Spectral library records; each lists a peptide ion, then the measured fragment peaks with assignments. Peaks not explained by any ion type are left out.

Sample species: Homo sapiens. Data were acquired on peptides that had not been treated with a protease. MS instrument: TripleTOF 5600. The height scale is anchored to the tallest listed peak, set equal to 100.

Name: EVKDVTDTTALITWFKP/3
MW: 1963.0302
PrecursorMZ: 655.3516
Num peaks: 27
201.121 100 a2
286.161 35 b5^2+
288.133 35 TW internal
391.219 26 y3
435.198 54 TWF internal
454.217 27 b4-H2O
472.239 27 b4
553.284 31 b5-H2O
563.285 28 TWFK internal
571.302 23 b5
638.310 23 y11-NH3^2+
661.356 24 y5-NH3
678.353 82 y5
769.365 52 b7-H2O
791.434 85 y6
870.415 21 b8-H2O
904.514 50 y7
971.478 22 b9-H2O
975.574 39 y8
989.460 26 b9
1042.522 78 b10-H2O
1060.531 73 b10
1173.588 61 b11
1286.690 21 b12
1369.721 22 b13-H2O
1387.724 29 b13
1848.912 41 b16
ID confidence: firm

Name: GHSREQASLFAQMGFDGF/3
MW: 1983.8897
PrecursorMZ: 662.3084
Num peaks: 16
120.081 100 imm F
223.110 46 y2
483.739 23 b9^2+
592.793 25 b11^2+
656.821 72 b12^2+
750.851 29 b14^2+
824.392 22 b15^2+
901.429 20 b17-H2O^2+
938.477 47 a9
966.471 42 b9
1085.564 43 a10
1113.551 75 b10
1184.598 36 b11
1312.655 17 b12
1443.671 41 b13
1819.836 29 b17
ID confidence: firm

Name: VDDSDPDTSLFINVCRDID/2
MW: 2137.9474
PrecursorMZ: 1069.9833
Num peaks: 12
330.137 32 b3
532.202 34 b5
621.283 35 y5
720.317 18 y6
804.389 43 y14^2+
834.376 100 y7
947.467 64 y8
1027.432 39 b10-H2O
1045.458 26 b10
1207.640 41 y10
1294.654 92 y11
1395.696 94 y12
ID confidence: firm